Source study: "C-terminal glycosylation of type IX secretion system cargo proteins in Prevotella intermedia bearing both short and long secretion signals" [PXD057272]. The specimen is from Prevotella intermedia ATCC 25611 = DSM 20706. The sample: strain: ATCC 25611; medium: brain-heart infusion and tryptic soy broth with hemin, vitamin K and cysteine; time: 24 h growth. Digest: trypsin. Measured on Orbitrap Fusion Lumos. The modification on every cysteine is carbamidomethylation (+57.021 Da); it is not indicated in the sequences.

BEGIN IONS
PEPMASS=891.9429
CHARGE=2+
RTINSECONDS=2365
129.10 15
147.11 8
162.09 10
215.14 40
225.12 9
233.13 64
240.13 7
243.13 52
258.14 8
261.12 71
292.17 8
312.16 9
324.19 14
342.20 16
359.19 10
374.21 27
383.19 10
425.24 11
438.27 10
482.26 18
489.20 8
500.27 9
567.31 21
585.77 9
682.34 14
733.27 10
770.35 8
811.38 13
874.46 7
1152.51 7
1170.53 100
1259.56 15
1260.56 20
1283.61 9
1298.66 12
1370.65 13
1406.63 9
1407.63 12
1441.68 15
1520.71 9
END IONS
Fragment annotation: 147.11 = y1, 438.27 = y3, 567.31 = y4, 682.34 = y5, 811.38 = y6, 1170.53 = y9, 585.77 = y9++, 1283.61 = y10, 1370.65 = y11, 1441.68 = y12, 243.13 = b2, 342.20 = b3, 500.27 = b5, 129.10 = y1-H2O, 1152.51 = y9-H2O, 225.12 = b2-H2O, 324.19 = b3-H2O, 482.26 = b5-H2O, 215.14 = a2, 240.13 = internal VAS-H2O, 258.14 = internal VAS, 292.17 = internal YK, 489.20 = internal PFDE, 733.27 = internal PFDEDE
Possible sequences: {"ELVASIPFDEDEYKK": 0.99}
PTMs: none | Calculated mass: 1781.8723 Da | Intensity explained: 59% | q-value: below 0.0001 | Order not fixed by the main ion series: E1-L2, P7-D9, Y13-K14